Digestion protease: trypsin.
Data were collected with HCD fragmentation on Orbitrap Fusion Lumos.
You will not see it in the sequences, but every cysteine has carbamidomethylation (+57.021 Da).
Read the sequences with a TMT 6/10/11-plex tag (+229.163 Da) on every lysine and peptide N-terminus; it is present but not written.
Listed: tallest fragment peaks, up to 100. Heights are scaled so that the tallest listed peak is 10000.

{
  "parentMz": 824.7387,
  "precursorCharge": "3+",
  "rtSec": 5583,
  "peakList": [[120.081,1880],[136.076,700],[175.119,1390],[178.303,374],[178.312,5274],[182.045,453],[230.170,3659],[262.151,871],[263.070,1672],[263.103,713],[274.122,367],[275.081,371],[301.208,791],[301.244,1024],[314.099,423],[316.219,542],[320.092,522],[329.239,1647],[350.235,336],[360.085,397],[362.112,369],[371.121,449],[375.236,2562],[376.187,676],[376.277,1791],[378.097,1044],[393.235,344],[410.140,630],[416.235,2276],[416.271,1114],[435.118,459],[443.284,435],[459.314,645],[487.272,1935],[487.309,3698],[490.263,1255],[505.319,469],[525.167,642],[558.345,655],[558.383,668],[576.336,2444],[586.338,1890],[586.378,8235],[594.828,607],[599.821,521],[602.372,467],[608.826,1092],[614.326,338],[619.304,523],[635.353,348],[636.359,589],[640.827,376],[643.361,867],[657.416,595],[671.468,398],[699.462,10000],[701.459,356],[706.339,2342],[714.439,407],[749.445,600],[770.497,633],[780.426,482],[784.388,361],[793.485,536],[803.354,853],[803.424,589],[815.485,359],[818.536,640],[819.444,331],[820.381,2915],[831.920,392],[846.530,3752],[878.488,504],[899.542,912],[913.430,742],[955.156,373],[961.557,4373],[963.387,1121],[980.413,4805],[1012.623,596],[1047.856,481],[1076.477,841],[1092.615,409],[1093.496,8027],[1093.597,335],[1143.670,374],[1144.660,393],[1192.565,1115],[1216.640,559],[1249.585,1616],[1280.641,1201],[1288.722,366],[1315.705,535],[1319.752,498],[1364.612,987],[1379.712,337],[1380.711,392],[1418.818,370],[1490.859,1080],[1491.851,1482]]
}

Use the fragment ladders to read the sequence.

Precursor m/z 824.7387 at 3+ works out to 2471.194 Da neutral mass.

For the y series, read from the C-terminus and start from water plus a proton (19.018):
y1 175.119: +156.101 = R
y2 262.151: +87.032 = S
y3 375.236: +113.085 = L/I
y4 490.263: +115.027 = D
y5 619.304: +129.041 = E
y6 706.339: +87.035 = S
y7 820.381: +114.042 = N
y8 980.413: +160.032 = C(+57.02)
y9 1093.496: +113.083 = L/I
y10 1192.565: +99.069 = V
y11 1249.585: +57.020 = G
y12 1364.612: +115.027 = D
Beyond the last y ion, up to the whole peptide (MH+): 1107.59 = an open gap

b series from the N-terminal end, starting value H+ (1.007):
b1 329.239: +328.232 = V with the terminal +229.16
b2 416.271: +87.032 = S
b3 487.309: +71.038 = A
b4 586.378: +99.069 = V
b5 699.462: +113.084 = L/I
b6 846.530: +147.068 = F
b7 961.557: +115.027 = D
b ion 1280.641: +319.084 = an open gap
b ion 1379.712: +99.071 = V

Across the two ladders, b 961.557 to the complement of y 1364.612: 147.04 = M(+15.99)

Matched to VSAVLFDM[Oxidation]DGVLCNSEDLSR, 2471.188 Da calc. These steps cannot tell L from I.

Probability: 0.99
Ions assigned: imm F 120.081, y1+ 175.119, cleaved tag 230.170, y2+ 262.151, internal DM[Oxidation] 263.070, internal FD 263.103, internal LC 274.122, internal CN 275.081, a1+ 301.244, internal M[Oxidation]DG 320.092, b1+ 329.239, internal CNS 362.112, y3+ 375.236, internal LFD 376.187, internal DM[Oxidation]D 378.097, internal FDM[Oxidation] 410.140, b2+ 416.271, internal DM[Oxidation]DG 435.118, a3+ 459.314, b3+ 487.309, y4+ 490.263, internal FDM[Oxidation]D 525.167, a4+ 558.383, b4+ 586.378, y5+ 619.304, a5+ 671.468, b5+ 699.462, y6+ 706.339, y7-NH3+ 803.354, a6+ 818.536, y7+ 820.381, b6+ 846.530, b7+ 961.557, y8-NH3+ 963.387, y8+ 980.413, y9-NH3+ 1076.477, y9+ 1093.496, y10+ 1192.565, b10-CH4SO+ 1216.640, y11+ 1249.585, b10+ 1280.641, b11-CH4SO+ 1315.705, y12+ 1364.612, b11+ 1379.712, b11+ 13C 1380.711
Further peaks fit a co-eluting peptide: VGGITLEIMEK, 2+, precursor 824.49. Ions: y1+ 376.277, b3+ 443.284, y2+ 505.319, y3+ 636.359, b5+ 657.416, y4+ 749.445, b6+ 770.497, y5+ 878.488, b7+ 899.542, b8+ 1012.623, y7+ 1092.615, b9+ 1143.670, y10+ 1319.752